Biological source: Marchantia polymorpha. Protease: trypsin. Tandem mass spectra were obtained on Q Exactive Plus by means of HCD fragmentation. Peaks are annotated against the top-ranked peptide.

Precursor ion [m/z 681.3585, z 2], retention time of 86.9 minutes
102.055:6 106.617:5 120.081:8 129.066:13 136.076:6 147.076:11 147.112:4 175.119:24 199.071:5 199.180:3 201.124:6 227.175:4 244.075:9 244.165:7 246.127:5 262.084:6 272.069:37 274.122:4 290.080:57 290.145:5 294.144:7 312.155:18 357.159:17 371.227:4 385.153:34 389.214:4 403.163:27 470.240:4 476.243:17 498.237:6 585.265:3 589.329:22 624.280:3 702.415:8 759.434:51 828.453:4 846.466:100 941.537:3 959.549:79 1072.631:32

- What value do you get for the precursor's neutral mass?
  It comes to 1360.702 Da, via (m/z − 1.00728) × 2.

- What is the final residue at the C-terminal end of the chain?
  R, that is, arginine.

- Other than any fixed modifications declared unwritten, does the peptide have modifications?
  Yes, specifically carbamidomethylation on C2.

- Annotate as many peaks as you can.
  175.12 -> y(1), 290.15 -> y(2), 389.21 -> y(3), 476.24 -> y(4), 589.33 -> y(5), 702.42 -> y(6), 759.43 -> y(7), 846.47 -> y(8), 959.55 -> y(9), 1072.63 -> y(10), 290.08 -> b(2), 403.16 -> b(3), 828.45 -> y(8)-H2O, 941.54 -> y(9)-H2O, 272.07 -> b(2)-H2O, 385.15 -> b(3)-H2O, 498.24 -> b(4)-H2O, 585.27 -> b(5)-H2O, 102.06 -> a(1), 262.08 -> a(2), 199.18 -> internal-IL-CO, 201.12 -> internal-LS, 227.18 -> internal-IL, 246.13 -> internal-C(+57.02)I-CO, 274.12 -> internal-C(+57.02)I, 371.23 -> internal-ILSG

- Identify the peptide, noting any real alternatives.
  EC(+57.02)ILSGLLSVDR
P(correct): 0.99

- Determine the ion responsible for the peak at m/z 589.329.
  Identity of m/z 589.329: y(5) - the last 5 residues (LSVDR), charge 1+.

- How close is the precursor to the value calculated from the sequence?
  The theoretical m/z is 681.3583, which gives an error of +0.3 ppm.